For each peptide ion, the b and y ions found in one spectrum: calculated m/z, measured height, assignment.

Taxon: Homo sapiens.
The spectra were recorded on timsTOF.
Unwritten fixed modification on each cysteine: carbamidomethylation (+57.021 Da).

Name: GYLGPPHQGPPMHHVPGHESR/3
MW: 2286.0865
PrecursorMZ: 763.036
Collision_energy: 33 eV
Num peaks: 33
221.092 34 b2
334.176 30 b3
341.667 37 y6++
391.198 18 b4
391.201 40 y7++
459.731 62 y8++
488.250 9 b5
528.253 50 y4
528.260 24 y9++
585.274 21 y5
682.327 45 y6
685.327 27 b13++
719.344 52 y13++
722.362 25 b7
753.857 100 b14++
781.395 45 y7
803.391 54 b15++
850.421 34 b8
851.903 52 y15++
851.917 19 b16++
900.429 18 y16++
907.442 23 b9
918.454 29 y8
948.955 68 y17++
948.957 32 b18++
977.466 30 y18++
1004.495 28 b10
1013.479 37 b19++
1034.008 30 y19++
1055.513 18 y9
1186.553 9 y10
1232.588 23 b12
1437.680 32 y13

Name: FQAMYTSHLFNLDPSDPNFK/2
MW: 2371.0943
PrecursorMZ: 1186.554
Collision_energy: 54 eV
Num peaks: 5
408.224 100 y3
505.277 89 y4
707.336 51 y6
804.389 27 y7
919.416 26 y8

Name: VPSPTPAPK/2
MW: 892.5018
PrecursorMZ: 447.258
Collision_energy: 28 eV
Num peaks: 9
197.128 43 b2
412.255 40 y4
482.261 22 b5
513.303 21 y5
579.314 19 b6
610.356 96 y6
650.351 57 b7
697.388 66 y7
794.441 100 y8

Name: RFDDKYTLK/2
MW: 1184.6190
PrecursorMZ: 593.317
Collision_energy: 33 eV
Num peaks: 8
260.197 50 y2
361.245 35 y3
534.231 82 b4
662.326 46 b5
825.389 69 b6
926.437 49 b7
1029.525 23 y8
1039.521 100 b8

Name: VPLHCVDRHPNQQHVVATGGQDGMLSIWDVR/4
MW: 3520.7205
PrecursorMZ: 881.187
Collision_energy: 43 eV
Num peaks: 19
274.187 56 y2
575.294 31 y4
663.330 35 b11++
688.378 29 y5
706.370 48 b6
775.410 100 y6
791.389 28 b13++
803.388 6 y15++
859.918 36 b14++
888.494 23 y7
909.452 38 b15++
958.987 47 b16++
994.505 19 b17++
1076.556 35 y9
1102.051 50 b20++
1114.557 27 b9
1191.583 12 y10
1317.624 29 b24++
1374.166 20 b25++

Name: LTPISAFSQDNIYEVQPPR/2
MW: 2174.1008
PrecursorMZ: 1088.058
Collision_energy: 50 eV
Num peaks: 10
312.192 89 b3
369.224 83 y3
497.283 21 y4
596.352 90 y5
725.394 31 y6
730.413 100 b7
817.445 76 b8
888.457 27 y7
1115.584 38 y9
1592.770 20 y13

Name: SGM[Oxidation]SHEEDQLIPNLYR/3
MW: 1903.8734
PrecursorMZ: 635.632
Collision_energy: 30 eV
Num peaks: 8
509.183 53 b9++
565.309 39 y4
662.362 100 y5
774.272 23 b7
775.446 24 y6
889.299 54 b8
1017.358 57 b9
1130.442 19 b10

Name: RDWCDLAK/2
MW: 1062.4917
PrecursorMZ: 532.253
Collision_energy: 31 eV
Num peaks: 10
218.150 36 y2
272.135 17 b2
331.234 10 y3
446.261 11 y4
458.215 7 b3
618.245 11 b4
733.272 100 b5
792.371 13 y6
846.356 31 b6
917.393 9 b7

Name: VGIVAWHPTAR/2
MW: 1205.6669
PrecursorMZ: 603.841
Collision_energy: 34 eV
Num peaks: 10
246.156 100 y2
270.181 96 b3
444.257 90 y4
581.315 43 y5
626.366 54 b6
767.395 48 y6
838.432 62 y7
860.478 80 b8
937.500 61 y8
961.525 43 b9

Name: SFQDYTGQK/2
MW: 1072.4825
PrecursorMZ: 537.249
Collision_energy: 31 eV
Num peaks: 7
332.193 75 y3
363.166 20 b3
433.241 47 y4
478.193 25 b4
596.304 49 y5
711.331 100 y6
839.389 93 y7

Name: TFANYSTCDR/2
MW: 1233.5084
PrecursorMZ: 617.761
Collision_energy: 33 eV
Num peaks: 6
450.177 39 y3
551.224 60 y4
638.256 100 y5
801.320 60 y6
915.362 42 y7
986.400 62 y8

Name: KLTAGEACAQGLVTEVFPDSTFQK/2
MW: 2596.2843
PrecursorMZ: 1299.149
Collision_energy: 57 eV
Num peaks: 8
610.320 65 y5
822.399 35 y7
831.403 11 b8
902.440 100 b9
969.468 51 y8
1298.626 99 y11
1299.673 89 b13
1529.763 71 b15

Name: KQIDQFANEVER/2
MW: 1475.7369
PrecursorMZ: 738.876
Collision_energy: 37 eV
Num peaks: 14
257.161 63 b2
304.162 100 y2
370.245 44 b3
403.230 41 y3
485.272 63 b4
532.273 55 y4
613.330 54 b5
717.353 50 y6
831.436 33 b7
864.421 37 y7
992.480 68 y8
1074.521 28 b9
1107.506 42 y9
1220.591 48 y10